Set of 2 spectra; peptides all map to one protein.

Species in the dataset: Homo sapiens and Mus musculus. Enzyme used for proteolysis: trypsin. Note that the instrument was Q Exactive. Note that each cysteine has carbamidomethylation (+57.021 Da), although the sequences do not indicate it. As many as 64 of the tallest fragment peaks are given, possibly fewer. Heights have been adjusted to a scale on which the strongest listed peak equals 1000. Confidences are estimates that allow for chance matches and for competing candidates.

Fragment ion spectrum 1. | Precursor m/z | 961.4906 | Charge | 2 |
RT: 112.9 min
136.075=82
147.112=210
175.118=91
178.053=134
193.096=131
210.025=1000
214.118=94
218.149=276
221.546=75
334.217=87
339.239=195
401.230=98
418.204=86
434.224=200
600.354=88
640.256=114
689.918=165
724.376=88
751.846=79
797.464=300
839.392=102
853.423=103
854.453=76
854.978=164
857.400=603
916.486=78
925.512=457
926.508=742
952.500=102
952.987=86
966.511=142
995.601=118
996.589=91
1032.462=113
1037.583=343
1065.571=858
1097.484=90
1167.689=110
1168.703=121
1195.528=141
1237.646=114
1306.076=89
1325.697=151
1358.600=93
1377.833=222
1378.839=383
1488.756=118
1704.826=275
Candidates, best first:
- RMLPPEELVPYYTDAK - 99%
Matched peaks: Imm-Y = 136.075 | y1+ = 147.112 | y2+ = 218.149 | b3+ = 401.230 | y4+ = 434.224 | PYYTD internal = 640.256 | b6+ = 724.376 | y7-H2O+ = 839.392 | b7+ = 853.423 | y7+ = 857.400 | p-NH3++ = 952.987 | b8+ = 966.511 | a9+ = 1037.583 | b9+ = 1065.571 | b11+ = 1325.697 | b12+ = 1488.756 | b14+ = 1704.826

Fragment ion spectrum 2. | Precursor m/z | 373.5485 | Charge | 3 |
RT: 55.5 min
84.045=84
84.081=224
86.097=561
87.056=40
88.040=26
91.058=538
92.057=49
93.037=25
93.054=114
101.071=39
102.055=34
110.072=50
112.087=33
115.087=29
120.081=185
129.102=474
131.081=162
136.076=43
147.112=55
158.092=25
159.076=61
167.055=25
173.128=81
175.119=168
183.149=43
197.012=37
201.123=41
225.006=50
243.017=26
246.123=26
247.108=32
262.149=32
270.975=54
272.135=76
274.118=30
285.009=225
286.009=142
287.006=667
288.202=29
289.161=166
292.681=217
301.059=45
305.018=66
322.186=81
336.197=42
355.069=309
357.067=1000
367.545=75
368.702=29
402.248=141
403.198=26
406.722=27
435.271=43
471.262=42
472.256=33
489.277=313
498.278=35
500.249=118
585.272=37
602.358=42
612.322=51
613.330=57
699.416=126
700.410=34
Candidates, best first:
- QYKPLSLNR - 99%
Matched peaks: Imm-Q-NH3 = 84.045 | Imm-K-NH3 = 84.081 | Imm-L/I = 86.097 | Imm-N = 87.056 | a1+ = 101.071 | Imm-R-NH3 = 112.087 | Imm-Y = 136.076 | y1-NH3+ = 158.092 | y1+ = 175.119 | y2-NH3+ = 272.135 | b2-H2O+ = 274.118 | y2+ = 289.161 | y5-H2O++ = 292.681 | p-H2O+++ = 367.545 | y3+ = 402.248 | b3-NH3+ = 403.198 | y4-H2O+ = 471.262 | y4-NH3+ = 472.256 | y4+ = 489.277 | b4-NH3+ = 500.249 | y5+ = 602.358 | b5-NH3+ = 613.330 | y6+ = 699.416

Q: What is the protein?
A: Large ribosomal subunit protein uL15m (MRPL15, Q9P015, Homo sapiens).

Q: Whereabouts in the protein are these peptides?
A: QYKPLSLNR (92-100), RMLPPEELVPYYTDAK (203-218).

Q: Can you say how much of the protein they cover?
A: They cover 8% of the protein, 25 of its 296 residues.